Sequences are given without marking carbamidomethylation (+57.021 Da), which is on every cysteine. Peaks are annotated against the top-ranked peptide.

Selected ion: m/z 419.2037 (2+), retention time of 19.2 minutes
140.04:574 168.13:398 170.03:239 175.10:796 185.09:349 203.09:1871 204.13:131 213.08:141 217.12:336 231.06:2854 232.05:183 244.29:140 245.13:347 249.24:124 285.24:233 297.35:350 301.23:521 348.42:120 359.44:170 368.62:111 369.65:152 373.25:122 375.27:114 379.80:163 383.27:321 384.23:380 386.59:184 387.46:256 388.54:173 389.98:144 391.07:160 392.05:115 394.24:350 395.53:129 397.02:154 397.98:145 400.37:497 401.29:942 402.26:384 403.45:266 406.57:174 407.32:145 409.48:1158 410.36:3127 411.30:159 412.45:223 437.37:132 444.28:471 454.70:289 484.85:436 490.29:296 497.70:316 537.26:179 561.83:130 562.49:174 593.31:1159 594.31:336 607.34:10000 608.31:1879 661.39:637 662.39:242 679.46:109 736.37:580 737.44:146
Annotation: 203.09: a2, 231.06: b2, 301.23: y3, 394.24: b3, 410.36: prec-H2O++, 444.28: y4, 594.31: b5, 607.34: y5, 608.31: y5 iso1, 736.37: y6, 737.44: y6 iso1
Top hit: TEYE[Methyl]GPK
Match confidence: 90%
Mods: methylation on E4
Elemental formula: C37H56N8O14
Precursor mass error: +1.5 ppm
Cleavages seen: 5 of 6

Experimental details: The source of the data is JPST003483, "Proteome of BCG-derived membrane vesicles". Organism of origin: Mycobacterium tuberculosis variant bovis BCG. Enzymatic digestion was performed using trypsin. The mass spectrometer was LTQ Orbitrap Velos Pro. MS2 resolution: low (0.5 m/z tolerance).